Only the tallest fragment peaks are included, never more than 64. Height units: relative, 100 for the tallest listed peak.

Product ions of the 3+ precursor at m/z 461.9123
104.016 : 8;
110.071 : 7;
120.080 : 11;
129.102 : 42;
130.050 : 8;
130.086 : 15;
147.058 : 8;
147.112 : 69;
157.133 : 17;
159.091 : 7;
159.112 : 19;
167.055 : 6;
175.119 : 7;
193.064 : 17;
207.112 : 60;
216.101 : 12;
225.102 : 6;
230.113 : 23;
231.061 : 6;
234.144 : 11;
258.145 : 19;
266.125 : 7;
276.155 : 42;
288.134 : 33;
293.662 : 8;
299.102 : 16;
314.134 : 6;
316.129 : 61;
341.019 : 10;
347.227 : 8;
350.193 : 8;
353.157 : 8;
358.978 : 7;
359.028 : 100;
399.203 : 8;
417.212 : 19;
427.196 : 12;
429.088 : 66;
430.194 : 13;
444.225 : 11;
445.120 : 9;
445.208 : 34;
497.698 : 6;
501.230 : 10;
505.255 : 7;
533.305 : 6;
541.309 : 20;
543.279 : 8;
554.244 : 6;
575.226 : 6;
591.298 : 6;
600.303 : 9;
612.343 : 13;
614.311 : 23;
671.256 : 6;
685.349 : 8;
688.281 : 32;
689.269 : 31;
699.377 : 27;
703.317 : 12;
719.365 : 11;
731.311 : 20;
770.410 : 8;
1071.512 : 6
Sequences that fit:
#1 ALKN(+0.98)DAASAGHISK [98%]
Modified residues: deamidation on N4
Theoretical neutral mass: 1382.7154 Da
Cleavages seen: 10 of 13
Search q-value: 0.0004
Stretches of unproven order: A1-L2, N4-D5, G10-H11
Peak annotations:
Imm-H: 110.071
y1-H2O: 129.102
y1-NH3: 130.086
y1: 147.112
a2: 157.133
internal AAS: 230.113
y2: 234.144
internal AGH: 266.125
y3: 347.227
y7^2: 350.193
internal SAGH: 353.157
internal KN(+0.98)DA: 430.194
y5: 541.309
b5: 543.279
y12-H2O^2: 591.298
y12^2: 600.303
y6: 612.343
b6: 614.311
b7: 685.349
y7: 699.377
y8: 770.410
y11: 1071.512

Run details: The sample: organism: Saccharomyces cerevisiae. Enzyme: trypsin. The technique used to fragment the peptides was HCD.